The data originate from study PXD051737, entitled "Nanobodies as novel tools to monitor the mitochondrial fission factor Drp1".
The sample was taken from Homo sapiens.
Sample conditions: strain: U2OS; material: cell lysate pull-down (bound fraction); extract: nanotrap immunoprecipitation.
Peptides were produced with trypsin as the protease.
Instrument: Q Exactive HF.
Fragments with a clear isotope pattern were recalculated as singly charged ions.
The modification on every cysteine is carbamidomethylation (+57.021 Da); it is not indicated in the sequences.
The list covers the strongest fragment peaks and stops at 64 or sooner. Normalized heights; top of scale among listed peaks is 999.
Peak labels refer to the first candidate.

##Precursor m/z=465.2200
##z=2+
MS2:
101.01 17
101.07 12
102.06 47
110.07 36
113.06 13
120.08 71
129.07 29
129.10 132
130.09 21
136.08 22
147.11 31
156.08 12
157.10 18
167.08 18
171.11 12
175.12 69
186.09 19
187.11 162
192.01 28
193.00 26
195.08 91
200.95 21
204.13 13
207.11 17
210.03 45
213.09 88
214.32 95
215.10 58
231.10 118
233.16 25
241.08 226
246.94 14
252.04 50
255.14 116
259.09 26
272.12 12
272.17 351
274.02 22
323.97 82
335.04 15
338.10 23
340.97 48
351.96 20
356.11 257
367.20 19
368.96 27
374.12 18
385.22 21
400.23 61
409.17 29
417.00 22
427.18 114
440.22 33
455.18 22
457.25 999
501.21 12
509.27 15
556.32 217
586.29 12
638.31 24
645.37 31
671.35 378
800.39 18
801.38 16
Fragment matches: immonium Q 101.07, a1 102.06, VG-CO internal 129.10, VG internal 157.10, y1 175.12, GQ internal 186.09, DV-CO internal 187.11, DV internal 215.10, a2 231.10, b2-H2O 241.08, y2-NH3 255.14, b2 259.09, DVG internal 272.12, y2 272.17, b3-H2O 356.11, b3 374.12, y3 400.23, y4-NH3 440.22, b4-H2O 455.18, y4 457.25, y5 556.32, y6 671.35, y7 800.39
Best candidate: EEDVGQPR - near certain
Modified residues: none; Formula: C37H60N12O16; Theoretical neutral mass: 928.4250 Da; Precursor error: +0.5 ppm; Bond coverage: 7 of 7; Protein: Diphosphomevalonate decarboxylase (MVD, P53602); Location: 71-78; Measured neutral mass: 928.425 Da; Residues the ladder does not order: none